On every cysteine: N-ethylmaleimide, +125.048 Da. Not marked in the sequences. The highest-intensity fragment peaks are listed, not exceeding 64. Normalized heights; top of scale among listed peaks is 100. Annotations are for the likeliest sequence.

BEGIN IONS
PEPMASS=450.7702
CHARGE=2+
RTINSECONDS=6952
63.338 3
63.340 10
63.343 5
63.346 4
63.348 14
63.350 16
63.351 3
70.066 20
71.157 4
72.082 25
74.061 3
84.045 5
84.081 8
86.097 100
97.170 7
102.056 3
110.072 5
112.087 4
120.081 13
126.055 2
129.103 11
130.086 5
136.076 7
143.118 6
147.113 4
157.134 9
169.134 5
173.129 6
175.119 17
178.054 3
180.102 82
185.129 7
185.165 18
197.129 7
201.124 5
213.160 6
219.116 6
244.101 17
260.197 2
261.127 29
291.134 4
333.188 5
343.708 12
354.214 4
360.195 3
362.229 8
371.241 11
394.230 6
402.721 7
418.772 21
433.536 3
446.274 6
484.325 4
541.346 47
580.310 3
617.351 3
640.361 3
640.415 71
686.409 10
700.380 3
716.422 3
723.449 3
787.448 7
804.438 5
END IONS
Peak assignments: y_1 at 175.12 | y_3 at 371.24 | y_4 at 484.33 | y_5 at 541.35 | y_6 at 640.42 | y_7 at 787.45 | y_7++ at 394.23 | b_2 at 261.13 | b_3 at 360.20 | y_3-NH3 at 354.21 | y_7-CH4SO at 723.45 | y_7-CH4SO++ at 362.23 | b_2-CH4SO at 197.13 | p-CH4SO++ at 418.77 | imm(P) at 70.07 | imm(V) at 72.08 | imm(L/I) at 86.10 | imm(R-NH3) at 112.09
Peptide candidates:
* LM(ox)VGLPVR (confidence 0.99)
Chemical formula: C40H73N11O10S | Mass error: -0.5 ppm | Matched intensity: 51% | Bond coverage: 6 of 7 | Organism: Drosophila melanogaster | Order not fixed by the main ion series: P6-V7

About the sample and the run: The sample derives from Drosophila melanogaster. Conditions of this sample: strain: S2R+; material: cells; genotype: control knockdown (lacZ dsRNA). The digest was prepared with trypsin. Fragmentation by HCD; spectra measured on Q Exactive Plus.